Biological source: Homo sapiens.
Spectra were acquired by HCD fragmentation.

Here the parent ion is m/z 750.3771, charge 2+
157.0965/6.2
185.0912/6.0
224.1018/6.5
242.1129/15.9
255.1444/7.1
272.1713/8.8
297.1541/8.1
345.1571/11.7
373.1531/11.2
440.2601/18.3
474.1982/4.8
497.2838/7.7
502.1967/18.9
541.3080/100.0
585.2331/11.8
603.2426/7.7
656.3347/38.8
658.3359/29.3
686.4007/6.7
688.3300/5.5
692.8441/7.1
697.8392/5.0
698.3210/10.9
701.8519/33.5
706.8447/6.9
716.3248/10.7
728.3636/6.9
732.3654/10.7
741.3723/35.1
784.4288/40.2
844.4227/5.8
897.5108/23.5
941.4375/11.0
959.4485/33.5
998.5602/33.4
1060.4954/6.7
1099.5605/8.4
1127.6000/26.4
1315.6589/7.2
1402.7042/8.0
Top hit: PSGMETLKN[+0.9840]TPAPR (very high)
Theoretical neutral mass: 1498.7450 Da
Mass error: -3.6 ppm
Observed mass: 1498.740 Da
Residues whose order the peaks leave open: P11-A12, P13-R14
Peak assignments: 272.17 y2, 440.26 y4, 541.31 y5, 656.33 y6, 784.43 y7, 897.51 y8, 998.56 y9, 1127.60 y10, 1315.66 y12, 658.34 y12++, 1402.70 y13, 701.85 y13++, 185.09 b2, 242.11 b3, 373.15 b4, 502.20 b5, 603.24 b6, 716.32 b7, 844.42 b8, 959.45 b9, 1060.50 b10, 255.14 y2-NH3, 692.84 y13-H2O++, 224.10 b3-H2O, 585.23 b6-H2O, 698.32 b7-H2O, 941.44 b9-H2O, 157.10 a2, 345.16 a4, 474.20 a5, 688.33 a7, 741.37 p-H2O++